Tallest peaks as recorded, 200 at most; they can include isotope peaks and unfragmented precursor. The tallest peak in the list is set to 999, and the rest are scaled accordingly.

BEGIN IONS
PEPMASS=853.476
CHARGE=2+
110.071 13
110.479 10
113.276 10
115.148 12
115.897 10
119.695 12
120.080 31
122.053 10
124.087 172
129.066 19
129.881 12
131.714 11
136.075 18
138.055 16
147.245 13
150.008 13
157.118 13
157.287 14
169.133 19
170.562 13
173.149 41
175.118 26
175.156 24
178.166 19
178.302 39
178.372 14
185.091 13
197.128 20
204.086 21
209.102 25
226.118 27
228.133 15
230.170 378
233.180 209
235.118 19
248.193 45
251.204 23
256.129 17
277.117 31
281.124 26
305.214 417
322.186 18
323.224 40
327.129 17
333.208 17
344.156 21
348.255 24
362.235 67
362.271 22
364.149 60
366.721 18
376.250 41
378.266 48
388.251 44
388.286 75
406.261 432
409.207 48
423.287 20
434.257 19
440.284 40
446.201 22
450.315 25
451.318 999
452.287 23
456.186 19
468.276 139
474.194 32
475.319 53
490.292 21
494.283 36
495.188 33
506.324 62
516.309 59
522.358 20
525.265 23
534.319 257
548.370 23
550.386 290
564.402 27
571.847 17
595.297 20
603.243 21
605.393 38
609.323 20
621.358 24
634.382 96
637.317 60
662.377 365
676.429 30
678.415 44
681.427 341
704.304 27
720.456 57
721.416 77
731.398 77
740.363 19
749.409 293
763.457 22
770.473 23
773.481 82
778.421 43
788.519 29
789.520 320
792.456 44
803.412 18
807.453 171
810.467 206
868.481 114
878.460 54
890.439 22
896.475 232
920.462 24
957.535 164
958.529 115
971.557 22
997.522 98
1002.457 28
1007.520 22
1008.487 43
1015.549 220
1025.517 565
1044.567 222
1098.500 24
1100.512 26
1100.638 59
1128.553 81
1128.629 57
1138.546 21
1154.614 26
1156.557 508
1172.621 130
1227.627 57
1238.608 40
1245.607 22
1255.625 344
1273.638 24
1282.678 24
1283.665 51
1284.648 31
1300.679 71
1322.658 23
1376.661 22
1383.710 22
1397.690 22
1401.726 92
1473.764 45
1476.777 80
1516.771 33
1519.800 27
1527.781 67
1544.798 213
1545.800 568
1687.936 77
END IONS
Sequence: (tmtpro)-TQQSFEMVK(tmtpro) 0.99
Chemical formula: C63[13C]14H126N14[15N]4O22S | Theoretical neutral mass: 1704.9366 Da | Explained intensity: 56% | Bonds covered: 8 of 8 | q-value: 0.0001 | Protein match: Desmocollin-1 (Dsc1, P55849) | Position in protein: 777-785 | Species: Mus musculus | Residues the ladder does not order: none
Ion assignments: F immonium (120.080); int FE (277.117); cleaved tag (305.214); int QQS (344.156); int SFE (364.149); a1 (378.266); b1 (406.261); y1 (451.318); int SFEM (495.188); a2 (506.324); b2-H2O (516.309); b2 (534.319); y2 (550.386); a3 (634.382); b3 (662.377); y3 (681.427); a4 (721.416); b4-H2O (731.398); b4 (749.409); y4-H2O (792.456); y4 (810.467); a5 (868.481); b5-H2O (878.460); b5 (896.475); y5 (957.535); a6 (997.522); b6-NH3 (1008.487); b6 (1025.517); y6 (1044.567); b7-H2O (1138.546); y7-H2O (1154.614); b7 (1156.557); y7 (1172.621); a8 (1227.627); b8-NH3 (1238.608); b8 (1255.625); y8-H2O (1282.678); y8-NH3 (1283.665); y8 (1300.679)

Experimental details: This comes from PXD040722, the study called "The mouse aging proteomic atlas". The biological source of the sample is Mus musculus. Experimental condition: strain: C57BL/6J; genotype: wild type; mixed in run: ages 6, 15, 24 and 30 months. Digested with trypsin. Data acquired on Orbitrap Fusion Lumos.